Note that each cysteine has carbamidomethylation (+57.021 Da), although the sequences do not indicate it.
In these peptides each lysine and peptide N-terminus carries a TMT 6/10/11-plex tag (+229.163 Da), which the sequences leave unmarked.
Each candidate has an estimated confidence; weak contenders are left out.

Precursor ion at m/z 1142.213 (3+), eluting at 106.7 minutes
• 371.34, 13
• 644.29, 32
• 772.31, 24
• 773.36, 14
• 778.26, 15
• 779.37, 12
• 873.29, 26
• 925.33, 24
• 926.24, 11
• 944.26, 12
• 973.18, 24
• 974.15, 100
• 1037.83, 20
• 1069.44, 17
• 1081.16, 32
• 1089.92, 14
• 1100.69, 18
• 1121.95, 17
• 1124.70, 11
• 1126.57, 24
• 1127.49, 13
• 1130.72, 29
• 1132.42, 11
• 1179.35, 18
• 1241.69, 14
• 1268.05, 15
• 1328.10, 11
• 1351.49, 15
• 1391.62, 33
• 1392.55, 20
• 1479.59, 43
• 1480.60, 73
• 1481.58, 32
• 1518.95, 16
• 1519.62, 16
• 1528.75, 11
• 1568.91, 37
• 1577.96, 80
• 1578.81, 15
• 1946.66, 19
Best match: SGAWFFGSGPQQPSQDGTLSDTATGAGSEVPR
Estimated confidence: 90%
Modifications: only the fixed ones
Theoretical neutral mass: 3423.6170 Da
Precursor neutral mass: 3423.617 Da
Order not shown by the fragments: S1-F5, G7-S8, P10-Q11, P13-L19, S20-T22, G25-A26, G27-E29, V30-R32
Peak assignments: 371.34 is y3, 644.29 is y6, 772.31 is y8, 773.36 is y8+i, 778.26 is b5, 873.29 is y9, 925.33 is b6, 926.24 is b6+i, 944.26 is y10, 973.18 is y20^2 or b17-H2O^2, 1037.83 is y21^2, 1069.44 is b8, 1089.92 is b19^2, 1126.57 is b9, 1127.49 is b9+i, 1268.05 is b23-H2O^2 or b23-NH3^2, 1351.49 is b11, 1391.62 is b26^2, 1479.59 is b12, 1518.95 is b29-H2O^2 or y16

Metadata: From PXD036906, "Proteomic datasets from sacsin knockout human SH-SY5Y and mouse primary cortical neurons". The sample analysed here came from Mus musculus. The peptides result from digestion with trypsin. Ion dissociation was performed by CID. Fragment tolerance: 0.5 m/z.